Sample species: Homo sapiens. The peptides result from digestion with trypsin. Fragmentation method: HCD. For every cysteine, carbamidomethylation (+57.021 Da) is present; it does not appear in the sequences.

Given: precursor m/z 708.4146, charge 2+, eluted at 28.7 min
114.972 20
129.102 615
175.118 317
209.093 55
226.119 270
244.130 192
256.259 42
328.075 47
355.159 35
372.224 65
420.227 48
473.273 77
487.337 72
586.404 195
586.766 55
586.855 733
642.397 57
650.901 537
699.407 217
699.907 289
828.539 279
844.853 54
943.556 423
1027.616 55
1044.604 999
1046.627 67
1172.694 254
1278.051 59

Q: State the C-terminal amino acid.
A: R, that is, arginine.

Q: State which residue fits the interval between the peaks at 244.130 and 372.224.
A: gap=128.094; residue=lysine (K); residue mass=128.095

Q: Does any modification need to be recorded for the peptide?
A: Modifications to report: none.

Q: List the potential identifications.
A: DKKTDEIVALKR
Chance of being right: 99%
Other possibilities: nothing close

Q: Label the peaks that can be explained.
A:
y1	175.118
y4	487.337
y5	586.404
y7	828.539
y8	943.556
y9	1044.604
y10	1172.694
y10++	586.855
y11++	650.901
b2	244.130
b3	372.224
b4	473.273
b2-H2O	226.119
prec-H2O++	699.407
prec-NH3++	699.907

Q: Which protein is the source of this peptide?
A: Cyclin-dependent kinase 11A (CDK11A, Q9UQ88), residues 445 to 456 (not unique: other genes encoding it, 1).

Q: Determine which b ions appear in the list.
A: b2, b3 and b4.

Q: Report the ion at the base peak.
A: The ion y9 gives the peak at m/z 1044.604; it corresponds to the last 9 residues (TDEIVALKR), charge 1+.

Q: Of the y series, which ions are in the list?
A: y1, y4, y5, y7, y8, y9, y10 and y11.